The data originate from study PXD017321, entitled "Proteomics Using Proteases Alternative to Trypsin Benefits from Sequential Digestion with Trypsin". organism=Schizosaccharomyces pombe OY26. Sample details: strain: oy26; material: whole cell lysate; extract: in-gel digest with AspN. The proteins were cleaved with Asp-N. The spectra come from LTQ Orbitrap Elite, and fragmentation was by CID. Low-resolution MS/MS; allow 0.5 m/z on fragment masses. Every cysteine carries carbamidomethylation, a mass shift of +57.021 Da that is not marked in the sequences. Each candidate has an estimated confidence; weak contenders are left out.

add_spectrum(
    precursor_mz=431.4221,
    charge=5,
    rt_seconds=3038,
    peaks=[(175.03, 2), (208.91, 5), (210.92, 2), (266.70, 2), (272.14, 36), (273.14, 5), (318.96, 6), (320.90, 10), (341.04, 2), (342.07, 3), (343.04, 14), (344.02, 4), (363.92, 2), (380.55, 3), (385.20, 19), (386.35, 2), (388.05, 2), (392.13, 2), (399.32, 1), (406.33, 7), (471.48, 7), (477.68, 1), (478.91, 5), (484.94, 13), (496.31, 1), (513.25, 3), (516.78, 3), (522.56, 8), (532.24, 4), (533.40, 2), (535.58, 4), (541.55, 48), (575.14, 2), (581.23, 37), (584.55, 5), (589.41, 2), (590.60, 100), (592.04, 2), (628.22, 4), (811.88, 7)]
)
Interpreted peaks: 175.03 y1 | 266.70 y4^2+ | 272.14 y2 | 385.20 y3 | 386.35 y3 isotope | 484.94 b12^3+ | 513.25 b4 | 532.24 y4 | 533.40 y4 isotope | 541.55 b14^3+ | 589.41 y5 | 590.60 y15^3+ or b15^3+
Assignment: SHCKFEQPRHGSLGFLPR [confident]
Modifications: only the fixed ones
Elemental formula: C95H145N31O25S
Calculated mass: 2152.0749 Da
Error: -0.3 ppm
Matched intensity: 60%
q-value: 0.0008
Neutral mass: 2152.074 Da
Order taken from the database: S1-K4, F5-S12